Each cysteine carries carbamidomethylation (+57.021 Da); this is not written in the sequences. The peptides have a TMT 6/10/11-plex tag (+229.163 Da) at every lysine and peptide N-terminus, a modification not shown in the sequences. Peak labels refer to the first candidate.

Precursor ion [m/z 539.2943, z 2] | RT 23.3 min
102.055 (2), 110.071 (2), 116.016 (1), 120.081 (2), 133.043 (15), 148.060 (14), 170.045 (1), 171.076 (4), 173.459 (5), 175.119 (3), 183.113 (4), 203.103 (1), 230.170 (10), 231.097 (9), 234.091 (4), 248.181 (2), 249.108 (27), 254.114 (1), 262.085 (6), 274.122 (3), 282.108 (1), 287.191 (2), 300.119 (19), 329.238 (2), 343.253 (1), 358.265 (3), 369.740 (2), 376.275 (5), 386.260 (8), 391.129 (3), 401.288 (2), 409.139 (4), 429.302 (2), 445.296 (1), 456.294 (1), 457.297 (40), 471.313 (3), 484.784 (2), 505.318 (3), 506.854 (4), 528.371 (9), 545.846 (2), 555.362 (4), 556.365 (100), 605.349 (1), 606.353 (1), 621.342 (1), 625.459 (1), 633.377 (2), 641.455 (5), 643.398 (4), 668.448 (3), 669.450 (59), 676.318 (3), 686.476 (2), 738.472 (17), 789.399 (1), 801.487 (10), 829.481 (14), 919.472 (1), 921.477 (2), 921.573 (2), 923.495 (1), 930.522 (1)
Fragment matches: 148.06 = y1 | 249.11 = y2 | 409.14 = y3 | 287.19 = b1 | 386.26 = b2 | 457.30 = b3 | 556.37 = b4 | 669.45 = b5 | 829.48 = b6 | 930.52 = b7 | 231.10 = y2-H2O | 391.13 = y3-H2O | 358.27 = a2 | 429.30 = a3 | 528.37 = a4 | 641.46 = a5 | 801.49 = a6 | 234.09 = internal CT-CO | 262.09 = internal CT | 274.12 = internal LC | 102.06 = imm E | 133.04 = imm C(cam) | 230.17 = whole tag
Candidates:
1. GVAVLCTE (confidence 99%)
Modifications: only the fixed ones | Calculated monoisotopic mass: 1076.5739 Da | Mass error: +0.1 ppm | Explained intensity: 74% | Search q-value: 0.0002 | Source protein: Cytoplasmic dynein 1 heavy chain 1 (DYNC1H1, Q14204) | Protein's organism: Homo sapiens

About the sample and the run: Sample organism: Homo sapiens. Sample conditions: material: sperm from semen; clinical group: normal. Protein digestion was performed with trypsin. MS/MS on Orbitrap Fusion, fragmentation by HCD.